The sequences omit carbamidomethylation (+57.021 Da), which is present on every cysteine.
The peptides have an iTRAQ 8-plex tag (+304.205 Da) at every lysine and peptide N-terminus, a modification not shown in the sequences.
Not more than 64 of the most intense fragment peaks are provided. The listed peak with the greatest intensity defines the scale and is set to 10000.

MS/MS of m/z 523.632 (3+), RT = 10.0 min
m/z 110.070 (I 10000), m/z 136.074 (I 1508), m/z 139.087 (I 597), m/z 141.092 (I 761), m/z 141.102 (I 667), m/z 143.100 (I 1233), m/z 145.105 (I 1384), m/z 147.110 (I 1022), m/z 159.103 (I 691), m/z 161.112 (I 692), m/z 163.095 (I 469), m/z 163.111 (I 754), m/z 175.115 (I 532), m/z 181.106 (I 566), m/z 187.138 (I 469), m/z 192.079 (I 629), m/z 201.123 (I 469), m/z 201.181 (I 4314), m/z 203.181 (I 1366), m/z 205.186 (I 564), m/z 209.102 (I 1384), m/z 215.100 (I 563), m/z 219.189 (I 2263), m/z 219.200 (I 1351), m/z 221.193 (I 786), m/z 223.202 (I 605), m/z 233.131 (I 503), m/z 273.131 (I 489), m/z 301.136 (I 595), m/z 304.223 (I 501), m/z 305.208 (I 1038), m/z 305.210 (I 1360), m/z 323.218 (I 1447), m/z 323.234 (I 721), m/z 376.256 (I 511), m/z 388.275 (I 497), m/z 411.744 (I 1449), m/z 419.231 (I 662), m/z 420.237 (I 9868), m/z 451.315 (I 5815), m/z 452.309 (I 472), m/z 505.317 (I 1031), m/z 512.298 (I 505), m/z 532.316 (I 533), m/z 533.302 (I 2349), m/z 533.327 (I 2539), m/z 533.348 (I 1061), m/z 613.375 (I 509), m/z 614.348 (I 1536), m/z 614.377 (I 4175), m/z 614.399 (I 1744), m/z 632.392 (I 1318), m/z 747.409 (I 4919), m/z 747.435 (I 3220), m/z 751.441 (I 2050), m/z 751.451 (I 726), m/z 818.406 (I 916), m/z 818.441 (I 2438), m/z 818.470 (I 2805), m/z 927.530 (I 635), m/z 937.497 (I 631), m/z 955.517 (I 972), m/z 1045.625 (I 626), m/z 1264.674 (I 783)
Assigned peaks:
y1 +K	451.32
y2 +Y	614.38
y3 +H	751.44
y4^2+ +A	411.74
y5 +D	937.50
b1 +D	420.24
b2 +I	533.33
b3 +V	632.39
b4 +D	747.41
b5 +A	818.47
b6 +H	955.52
internal-AH-CO	181.11
internal-AH	209.10
internal-VD	215.10
Imm-H	110.07
Imm-Y	136.07
cleaved tag	305.21
Putative peptide: DIVDAHYK
Estimated confidence: high, 99%
Next best: -
Mods: only the fixed ones; Share of listed intensity explained: 52%; Neutral mass: 1567.874 Da; Stretches of unproven order: none

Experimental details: Species: Arachis hypogaea. Proteins were subjected to digestion with trypsin. The data come from TripleTOF 5600.